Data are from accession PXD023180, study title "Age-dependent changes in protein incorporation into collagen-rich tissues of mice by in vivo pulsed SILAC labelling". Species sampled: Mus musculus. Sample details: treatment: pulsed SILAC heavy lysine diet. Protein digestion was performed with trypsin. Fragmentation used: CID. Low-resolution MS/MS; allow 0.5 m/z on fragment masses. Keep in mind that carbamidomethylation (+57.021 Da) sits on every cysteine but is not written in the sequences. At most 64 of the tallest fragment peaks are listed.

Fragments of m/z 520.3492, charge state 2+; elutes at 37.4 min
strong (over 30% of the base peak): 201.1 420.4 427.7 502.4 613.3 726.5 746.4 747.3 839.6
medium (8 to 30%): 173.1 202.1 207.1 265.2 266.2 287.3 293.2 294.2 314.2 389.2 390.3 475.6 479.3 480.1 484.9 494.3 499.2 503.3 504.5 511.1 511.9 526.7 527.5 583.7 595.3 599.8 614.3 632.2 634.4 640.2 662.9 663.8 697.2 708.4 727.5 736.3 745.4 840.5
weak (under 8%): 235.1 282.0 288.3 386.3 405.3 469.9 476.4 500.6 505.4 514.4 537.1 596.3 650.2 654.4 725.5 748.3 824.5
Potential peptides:
1. AEILNLVK(+6.02)K(+6.02): 99%
Elemental formula: C35[13C]12H86N12O13 | Monoisotopic mass: 1038.6840 Da | Precursor error: -0.1 ppm | Backbone bonds with an ion: 6 of 8 | From protein: Collagen alpha-3(VI) chain (Col6a3, E9PWQ3) | Position in protein: 896-904 | Species: Mus musculus | Observed mass: 1038.684 Da | Stretches of unproven order: N5-L6
What each peak is:
* 173.1 = a2
* 201.1 = b2
* 287.3 = y2
* 314.2 = b3
* 386.3 = y3
* 420.4 = y7 2+
* 484.9 = y8 2+
* 613.3 = y5
* 614.3 = y5 isotope
* 654.4 = b6
* 725.5 = a7
* 726.5 = y6
* 727.5 = y6 isotope
* 736.3 = b7-NH3
* 839.6 = y7
* 840.5 = y7 isotope